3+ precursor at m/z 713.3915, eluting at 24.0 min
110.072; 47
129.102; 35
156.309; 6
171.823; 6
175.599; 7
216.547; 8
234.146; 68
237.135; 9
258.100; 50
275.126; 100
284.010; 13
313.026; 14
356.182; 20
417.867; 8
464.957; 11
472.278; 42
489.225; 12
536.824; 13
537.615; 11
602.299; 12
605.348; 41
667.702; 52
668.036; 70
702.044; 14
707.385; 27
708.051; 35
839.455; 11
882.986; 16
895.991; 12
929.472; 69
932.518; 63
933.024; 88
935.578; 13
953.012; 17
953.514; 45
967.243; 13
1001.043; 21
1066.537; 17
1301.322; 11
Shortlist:
1. HHVDITKKLHPNQAGLDSK, probability 90%
Modifications: none
Chemical formula: C93H152N30O28
Monoisotopic mass: 2137.1392 Da
Mass error: +6.3 ppm
Matched intensity: 71%
Source protein: Protein THEMIS (THEMIS, Q8N1K5)
Protein positions: 588-606
Precursor neutral mass: 2137.153 Da
Residues whose order the peaks leave open: T6-L9, P11-D17, S18-K19
Peaks accounted for: 110.072 = imm(H); 129.102 = y1-H2O; 234.146 = y2; 237.135 = int HV; 275.126 = b2; 356.182 = b3-H2O; 489.225 = b4; 536.824 = b9(2+); 602.299 = b5; 605.348 = b10(2+); 667.702 = y18(3+); 668.036 = y18(3+) iso1; 707.385 = p-H2O(3+); 882.986 = y16(2+); 929.472 = y9; 932.518 = y17(2+); 933.024 = y17(2+) iso1; 953.012 = b17(2+); 1001.043 = y18(2+); 1066.537 = y10

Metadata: The sample was taken from Homo sapiens. Enzyme: trypsin. Method used for fragmentation: HCD.